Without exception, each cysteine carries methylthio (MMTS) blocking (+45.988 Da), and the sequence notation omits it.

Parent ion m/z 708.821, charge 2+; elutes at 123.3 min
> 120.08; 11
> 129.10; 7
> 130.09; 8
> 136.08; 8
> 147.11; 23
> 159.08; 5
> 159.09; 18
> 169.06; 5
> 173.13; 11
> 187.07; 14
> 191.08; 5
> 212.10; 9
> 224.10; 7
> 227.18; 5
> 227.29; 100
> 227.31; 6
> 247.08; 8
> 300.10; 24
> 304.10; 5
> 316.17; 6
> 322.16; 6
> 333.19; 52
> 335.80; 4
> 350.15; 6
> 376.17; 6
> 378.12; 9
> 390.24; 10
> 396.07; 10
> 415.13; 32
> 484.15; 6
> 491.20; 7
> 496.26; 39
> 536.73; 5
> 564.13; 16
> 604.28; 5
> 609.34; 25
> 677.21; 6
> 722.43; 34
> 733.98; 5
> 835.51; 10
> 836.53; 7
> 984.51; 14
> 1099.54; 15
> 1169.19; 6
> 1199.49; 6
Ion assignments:
333.19,y2
496.26,y3
722.43,y5
415.13,b4-H2O
609.34,y4
300.10,b3-H2O
147.11,y1
159.09,W immonium
564.13,b5-H2O
1099.54,y8
984.51,y7
187.07,b2
835.51,y6
396.07,internal MDC
390.24,internal LLY
378.12,internal DCI
130.09,y1-NH3
136.08,Y immonium
247.08,internal MD
491.20,internal DCIL
129.10,y1-H2O
677.21,b6-H2O
376.17,internal CIL
316.17,y2-NH3
322.16,internal YW-CO
350.15,internal YW
304.10,internal GMD
169.06,b2-H2O
227.18,internal IL
159.08,a2
Sequences that fit:
* EGMDCILLYWK: 99%
PTMs: only the fixed ones
Chemical formula: C64H97N13O17S3
Matched intensity: 69%
Bond coverage: 9 of 10
Precursor neutral mass: 1415.627 Da

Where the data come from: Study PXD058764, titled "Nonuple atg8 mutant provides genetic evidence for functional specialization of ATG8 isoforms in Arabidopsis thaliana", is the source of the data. Origin (species): Arabidopsis thaliana. Seedlings in ½ MS or nitrogen-free ½ MS overnight, 50 µM biotin 1 h; streptavidin pull-down, on-bead trypsin digestion; nanoLC C18 120 min gradient, Orbitrap Exploris 480 DDA with FAIMS (CV −45/−60/−75 V). The sample: strain: Col-0; material: seedlings, 7-day-old; extract: streptavidin pull-down of biotinylated proteins, on-bead trypsin digest. The protein sample was treated with trypsin for digestion. Measured on Orbitrap Exploris 480 (HCD).